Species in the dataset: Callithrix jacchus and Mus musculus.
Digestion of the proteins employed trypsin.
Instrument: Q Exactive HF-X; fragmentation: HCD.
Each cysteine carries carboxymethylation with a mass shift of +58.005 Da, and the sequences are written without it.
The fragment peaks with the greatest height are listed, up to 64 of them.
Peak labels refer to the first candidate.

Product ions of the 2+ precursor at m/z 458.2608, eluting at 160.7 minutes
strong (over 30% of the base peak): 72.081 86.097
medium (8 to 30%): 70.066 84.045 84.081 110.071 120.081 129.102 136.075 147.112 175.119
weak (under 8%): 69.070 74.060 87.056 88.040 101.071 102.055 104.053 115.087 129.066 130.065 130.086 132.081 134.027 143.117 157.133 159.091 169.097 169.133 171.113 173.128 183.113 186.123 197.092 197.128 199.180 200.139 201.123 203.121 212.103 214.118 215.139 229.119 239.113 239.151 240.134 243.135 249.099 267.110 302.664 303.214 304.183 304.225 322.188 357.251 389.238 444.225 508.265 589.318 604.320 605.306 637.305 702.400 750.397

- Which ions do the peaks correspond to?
  86.10 -> L/I immonium, 72.08 -> V immonium, 129.10 -> y1-H2O, 84.08 -> K-NH3 immonium, 84.05 -> E-H2O immonium, 147.11 -> y1, 102.06 -> E immonium, 214.12 -> b2, 130.09 -> y1-NH3, 589.32 -> y5, 197.09 -> b2-NH3, 87.06 -> N immonium, 702.40 -> y6, 389.24 -> y3, 186.12 -> a2

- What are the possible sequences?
    VNLAELEK	95%

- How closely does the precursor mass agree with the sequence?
  From the calculated m/z, 458.2609, an error of -0.3 ppm follows.

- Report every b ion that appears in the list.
  b2.